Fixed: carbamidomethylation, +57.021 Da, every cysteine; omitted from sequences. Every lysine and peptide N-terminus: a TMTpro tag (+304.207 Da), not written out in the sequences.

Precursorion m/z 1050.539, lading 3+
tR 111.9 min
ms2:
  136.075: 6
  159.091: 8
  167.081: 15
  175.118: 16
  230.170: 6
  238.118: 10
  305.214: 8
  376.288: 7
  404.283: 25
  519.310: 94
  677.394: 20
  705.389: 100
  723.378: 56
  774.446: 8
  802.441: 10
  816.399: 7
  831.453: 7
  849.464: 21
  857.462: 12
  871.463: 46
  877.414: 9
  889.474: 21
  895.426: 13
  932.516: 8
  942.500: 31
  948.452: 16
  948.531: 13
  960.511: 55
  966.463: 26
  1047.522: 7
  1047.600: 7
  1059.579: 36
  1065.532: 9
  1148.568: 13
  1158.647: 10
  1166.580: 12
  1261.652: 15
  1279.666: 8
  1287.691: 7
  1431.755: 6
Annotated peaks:
175.118 y1
857.462 y7
849.464 b5
948.531 b6
1047.600 b7
831.453 b5-H2O
159.091 immonium W
305.214 whole tag
Plausible peptides: {"SINTEVVACSVDSQFTHLAWINTPR": "weak, 60%"}

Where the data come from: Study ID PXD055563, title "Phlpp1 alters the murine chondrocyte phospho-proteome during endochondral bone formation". Organism: Mus musculus. Conditions of this sample: material: chondrocytes; extract: total protein (unenriched); fraction: 08. The digest was prepared with trypsin. Data acquired on Orbitrap Fusion Lumos.